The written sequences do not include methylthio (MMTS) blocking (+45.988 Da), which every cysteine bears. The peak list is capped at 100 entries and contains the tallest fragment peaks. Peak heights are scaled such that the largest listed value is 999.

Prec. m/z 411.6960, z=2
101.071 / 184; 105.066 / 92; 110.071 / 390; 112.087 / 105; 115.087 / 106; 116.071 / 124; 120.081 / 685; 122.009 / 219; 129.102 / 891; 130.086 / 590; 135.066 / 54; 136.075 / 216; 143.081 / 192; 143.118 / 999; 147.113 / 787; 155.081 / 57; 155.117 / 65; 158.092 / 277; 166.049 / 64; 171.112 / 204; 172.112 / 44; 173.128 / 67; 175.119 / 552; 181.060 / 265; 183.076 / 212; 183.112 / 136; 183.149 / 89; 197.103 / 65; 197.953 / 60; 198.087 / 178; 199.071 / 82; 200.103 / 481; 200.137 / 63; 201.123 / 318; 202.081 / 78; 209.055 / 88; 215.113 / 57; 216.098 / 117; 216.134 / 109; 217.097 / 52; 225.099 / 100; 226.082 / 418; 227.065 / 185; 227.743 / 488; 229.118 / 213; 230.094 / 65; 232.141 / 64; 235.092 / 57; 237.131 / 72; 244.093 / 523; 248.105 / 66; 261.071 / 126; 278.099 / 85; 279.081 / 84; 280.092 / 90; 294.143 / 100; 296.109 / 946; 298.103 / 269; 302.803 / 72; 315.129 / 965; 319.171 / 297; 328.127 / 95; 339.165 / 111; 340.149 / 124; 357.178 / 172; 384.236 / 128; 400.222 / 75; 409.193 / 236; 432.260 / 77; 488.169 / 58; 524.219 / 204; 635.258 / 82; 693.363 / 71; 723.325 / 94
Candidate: VAQDLCK (0.99)
Modifications: only the fixed ones
Chemical formula: C33H59N9O11S2
Monoisotopic mass: 821.3775 Da
Mass error: -0.1 ppm
Share of listed intensity explained: 40%
Source protein: Electron transfer flavoprotein subunit alpha, mitochondrial (ETFA, P13804)
Location: 63-69
Taxon: Homo sapiens
Residues whose order the peaks leave open: V1-A2
Fragment assignments:
147.113,y_1
296.109,y_2
409.193,y_3
524.219,y_4
171.112,b_2
129.102,y_1-H2O
130.086,y_1-NH3
278.099,y_2-H2O
279.081,y_2-NH3
635.258,y_5-NH3
143.118,a_2
315.129,int. AQD
357.178,int. QDL
101.071,Imm-Q

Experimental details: The sample was prepared from Homo sapiens. Conditions of this sample: strain: HEK293T; material: whole-cell lysate; extract: none (whole-cell digest); pool: Control-PEROXO and HA-PEROXO cells combined, high pH fractionated. The peptides result from digestion with trypsin. Which instrument? Q Exactive HF-X.